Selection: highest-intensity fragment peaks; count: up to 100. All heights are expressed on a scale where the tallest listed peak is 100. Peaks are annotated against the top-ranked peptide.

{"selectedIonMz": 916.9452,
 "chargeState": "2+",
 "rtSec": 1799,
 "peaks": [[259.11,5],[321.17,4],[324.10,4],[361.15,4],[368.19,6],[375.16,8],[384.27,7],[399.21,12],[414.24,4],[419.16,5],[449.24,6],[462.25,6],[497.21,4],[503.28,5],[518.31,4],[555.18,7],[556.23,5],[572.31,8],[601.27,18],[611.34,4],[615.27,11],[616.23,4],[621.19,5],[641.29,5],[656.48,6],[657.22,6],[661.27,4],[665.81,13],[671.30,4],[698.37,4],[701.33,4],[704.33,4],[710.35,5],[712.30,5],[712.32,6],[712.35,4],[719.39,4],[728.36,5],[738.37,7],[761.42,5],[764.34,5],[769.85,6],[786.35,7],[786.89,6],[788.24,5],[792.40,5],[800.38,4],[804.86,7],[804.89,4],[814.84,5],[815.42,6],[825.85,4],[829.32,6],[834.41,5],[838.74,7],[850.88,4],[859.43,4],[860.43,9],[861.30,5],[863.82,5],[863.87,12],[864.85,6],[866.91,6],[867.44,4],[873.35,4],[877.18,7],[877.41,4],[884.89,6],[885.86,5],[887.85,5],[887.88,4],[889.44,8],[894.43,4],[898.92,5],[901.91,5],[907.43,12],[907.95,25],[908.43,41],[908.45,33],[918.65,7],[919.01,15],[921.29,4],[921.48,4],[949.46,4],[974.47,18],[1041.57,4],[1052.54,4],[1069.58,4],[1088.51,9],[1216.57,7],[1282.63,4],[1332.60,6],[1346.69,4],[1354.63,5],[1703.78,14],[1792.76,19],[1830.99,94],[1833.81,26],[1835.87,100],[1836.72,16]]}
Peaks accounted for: 399.21: y3, 601.27: y5, 764.34: y6, 877.41: y7, 974.47: y8, 1088.51: y9, 1216.57: y10, 665.81: y11^2+, 503.28: b4, 859.43: b7, 1069.58: b9, 497.21: y4-NH3, 728.36: b6-NH3, 1052.54: b9-NH3, 1041.57: a9, 907.95: parent-H2O^2+, 908.43: parent-NH3^2+, 908.45: parent-H2O^2+ isotope
Best match: IIEFNQNPLYSDHSR
Est. probability: 0.99
PTMs: none
Mass error: -5.2 ppm
Bonds covered: 8 of 14
Observed mass: 1831.876 Da
Order taken from the database: I1-F4, S11-D12, H13-R15

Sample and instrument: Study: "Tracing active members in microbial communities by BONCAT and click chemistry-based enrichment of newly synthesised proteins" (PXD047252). Organisms in this study: Saccharomyces cerevisiae and Escherichia coli str. K-12 substr. W3110. The study develops a workflow to enrich newly synthesised proteins labelled by BONCAT (azidohomoalanine) using click chemistry and streptavidin affinity capture for metaproteomics. It was tested on a mixture of AHA-labelled E. coli shifted from glucose to lactose and unlabelled yeast. It was then applied to a laboratory biogas reactor community shifted from glucose to ethanol. Sample conditions: extract: newly synthesised protein eluate (amino acid-blocked streptavidin beads). Protein cleavage by trypsin. The mass spectrometer used for acquisition was Bruker Daltonics timsTOF series.